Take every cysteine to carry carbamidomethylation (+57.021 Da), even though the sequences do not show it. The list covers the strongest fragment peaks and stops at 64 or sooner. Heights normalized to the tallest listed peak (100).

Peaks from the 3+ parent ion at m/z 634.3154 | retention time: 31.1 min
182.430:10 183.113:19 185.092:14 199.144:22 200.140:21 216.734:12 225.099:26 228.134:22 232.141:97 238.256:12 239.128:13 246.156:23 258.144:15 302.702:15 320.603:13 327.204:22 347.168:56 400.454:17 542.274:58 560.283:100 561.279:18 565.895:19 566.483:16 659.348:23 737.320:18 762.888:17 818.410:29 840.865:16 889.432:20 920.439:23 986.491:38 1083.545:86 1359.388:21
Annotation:
818.410 y(8)
228.134 b(2)
889.432 b(7)
986.491 b(8)
1083.545 b(9)
542.274 b(9)++
762.888 y(14)-H2O++
200.140 a(2)
Matches:
  VQMELCKPPQTSPNSGK (75%)
Neutral mass: 1899.924 Da

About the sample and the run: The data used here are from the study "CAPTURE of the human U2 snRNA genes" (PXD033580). The sample was prepared from Homo sapiens. Recorded for this sample: strain: HEK293 stably expressing dCas9BAP and BirA; material: crosslinked chromatin; treatment: PSE guide RNA (G6); time: 24 h after guide transfection; extract: streptavidin pull-down of biotinylated dCas9. The proteins underwent trypsin digestion. Fragmentation by HCD; spectra measured on Q Exactive.